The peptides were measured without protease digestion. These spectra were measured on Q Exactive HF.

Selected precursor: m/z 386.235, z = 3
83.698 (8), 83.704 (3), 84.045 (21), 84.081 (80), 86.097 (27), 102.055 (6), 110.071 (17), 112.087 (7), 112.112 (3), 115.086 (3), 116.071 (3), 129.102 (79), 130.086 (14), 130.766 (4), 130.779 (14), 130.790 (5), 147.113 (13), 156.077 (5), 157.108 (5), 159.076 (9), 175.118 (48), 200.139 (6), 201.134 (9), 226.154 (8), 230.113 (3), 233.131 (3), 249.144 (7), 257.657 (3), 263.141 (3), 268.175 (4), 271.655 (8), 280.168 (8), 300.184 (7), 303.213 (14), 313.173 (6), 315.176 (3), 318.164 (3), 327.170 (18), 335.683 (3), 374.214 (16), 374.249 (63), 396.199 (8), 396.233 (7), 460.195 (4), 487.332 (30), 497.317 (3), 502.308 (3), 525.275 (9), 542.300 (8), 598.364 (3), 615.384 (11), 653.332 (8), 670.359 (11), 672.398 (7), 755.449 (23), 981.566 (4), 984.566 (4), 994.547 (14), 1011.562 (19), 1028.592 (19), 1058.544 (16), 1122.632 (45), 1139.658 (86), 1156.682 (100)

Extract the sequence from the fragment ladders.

The precursor is at m/z 386.235, its charge is 3+, and its neutral mass is 1155.683 Da.

y ions read from the C-terminal end; the starting point is water plus a proton (19.018):
y1 175.118: +156.100 = R
y2 303.213: +128.095 = K
y3 374.249: +71.036 = A
y4 487.332: +113.083 = L/I
y ion 1028.592: +541.260 = a gap that this step does not resolve
From the last y ion to the whole peptide (MH+): 128.10 = K

Reading the b ions from the N-terminus, with a proton (1.007) as the start:
b ion 542.300: +541.293 = a gap that this step does not resolve
b ion 670.359: +128.059 = Q

Given the precursor mass, the b ion at 542.300 and the y ion at 1028.592 break bonds that are 413.19 apart: a gap that this step does not resolve

That gives K[413.19]QLAKR; these steps do not settle the rest. Read L as L or I.

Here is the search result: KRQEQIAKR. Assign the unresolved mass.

Gap 413.19 -> RQE (413.202)
Its calculated mass is 1155.684 Da, and the precursor gives 1155.683.

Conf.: 0.99
Matched peaks: 84.05 (imm. E-H2O), 84.08 (imm. K-NH3), 86.10 (imm. L/I), 102.06 (imm. E), 112.09 (imm. R-NH3), 157.11 (y1-H2O), 175.12 (y1), 263.14 (b4-NH3++), 268.18 (b2-NH3), 271.66 (b4++), 303.21 (y2), 327.17 (b5-NH3++), 335.68 (b5++), 374.25 (y3), 396.23 (b3-NH3), 487.33 (y4), 525.28 (b4-NH3), 542.30 (b4), 598.36 (y5-NH3), 653.33 (b5-NH3), 670.36 (b5), 1011.56 (y8-NH3), 1028.59 (y8), 1156.68 (prec)